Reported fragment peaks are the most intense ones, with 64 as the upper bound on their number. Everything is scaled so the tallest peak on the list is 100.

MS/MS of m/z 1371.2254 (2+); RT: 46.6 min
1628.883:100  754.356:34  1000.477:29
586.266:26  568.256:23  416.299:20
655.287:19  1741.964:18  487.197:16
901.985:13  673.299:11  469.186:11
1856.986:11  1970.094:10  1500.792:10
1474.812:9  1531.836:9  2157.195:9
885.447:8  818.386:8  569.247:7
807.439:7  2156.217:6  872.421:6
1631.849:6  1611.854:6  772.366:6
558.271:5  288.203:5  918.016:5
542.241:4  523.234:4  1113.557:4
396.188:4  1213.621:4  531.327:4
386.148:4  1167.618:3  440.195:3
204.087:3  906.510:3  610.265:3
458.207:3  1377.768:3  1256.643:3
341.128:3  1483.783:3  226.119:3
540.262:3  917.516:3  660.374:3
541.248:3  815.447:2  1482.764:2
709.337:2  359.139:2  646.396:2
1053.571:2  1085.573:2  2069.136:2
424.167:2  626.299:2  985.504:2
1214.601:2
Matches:
#1 [Carbamidomethyl]-APC[Carbamidomethyl]TVSVLDIPGPPINFVFEDIRK (prob. 75%)
Marked peaks:
| m/z | ion |
|---|---|
| 416.299 | y3 |
| 531.327 | y4 |
| 660.374 | y5 |
| 807.439 | y6 |
| 906.510 | y7 |
| 1053.571 | y8 |
| 1167.618 | y9 |
| 1377.768 | y11 |
| 1474.812 | y12 |
| 1531.836 | y13 |
| 1628.883 | y14 |
| 1741.964 | y15 |
| 1856.986 | y16 |
| 1970.094 | y17 |
| 2069.136 | y18 |
| 226.119 | b2 |
| 386.148 | b3 |
| 487.197 | b4 |
| 586.266 | b5 |
| 673.299 | b6 |
| 772.366 | b7 |
| 885.447 | b8 |
| 1000.477 | b9 |
| 1113.557 | b10 |
| 1611.854 | y14-NH3 |
| 469.186 | b4-H2O |
| 568.256 | b5-H2O |
| 655.287 | b6-H2O |
| 754.356 | b7-H2O |
| 558.271 | a5 |
| 1085.573 | a10 |
| 341.128 | int PC[Carbamidomethyl]T-H2O |
| 359.139 | int PC[Carbamidomethyl]T |
| 458.207 | int PC[Carbamidomethyl]TV |

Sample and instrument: Species: Sus scrofa domesticus. Conditions of this sample: material: decellularized heart extracellular matrix hydrogel. The protease used was trypsin. These are HCD spectra acquired on Q Exactive HF.